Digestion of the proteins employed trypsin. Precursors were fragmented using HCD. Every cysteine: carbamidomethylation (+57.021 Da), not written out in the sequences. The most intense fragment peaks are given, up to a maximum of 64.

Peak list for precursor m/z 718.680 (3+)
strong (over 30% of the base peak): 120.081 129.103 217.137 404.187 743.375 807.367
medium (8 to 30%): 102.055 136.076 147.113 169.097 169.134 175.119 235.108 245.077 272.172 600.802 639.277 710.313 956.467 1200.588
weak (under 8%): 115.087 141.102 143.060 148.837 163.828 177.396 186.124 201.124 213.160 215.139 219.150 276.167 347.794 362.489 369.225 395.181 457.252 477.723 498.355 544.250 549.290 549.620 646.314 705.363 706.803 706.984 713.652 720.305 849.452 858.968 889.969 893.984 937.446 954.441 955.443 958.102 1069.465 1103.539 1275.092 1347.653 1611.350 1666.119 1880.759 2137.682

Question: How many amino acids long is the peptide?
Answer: 19 residues long.

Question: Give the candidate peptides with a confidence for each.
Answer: IMGKILDQGEDFPASEM[+15.9949]TR - confident

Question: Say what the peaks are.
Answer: 102.055 (imm(E)), 120.081 (imm(F)), 141.102 (PA-CO internal), 169.097 (PA internal), 175.119 (y1), 186.124 (GK internal), 217.137 (a2), 245.077 (ED internal), 272.172 (b5 2+), 276.167 (y2), 395.181 (y7-H2O 2+), 404.187 (y7 2+), 477.723 (y8 2+), 600.802 (b11 2+), 639.277 (y5), 646.314 (y6-CH4SO), 710.313 (y6), 807.367 (y7), 954.441 (y8), 955.443 (y17 2+), 1069.465 (y9), 1200.588 (b11), 1347.653 (b12)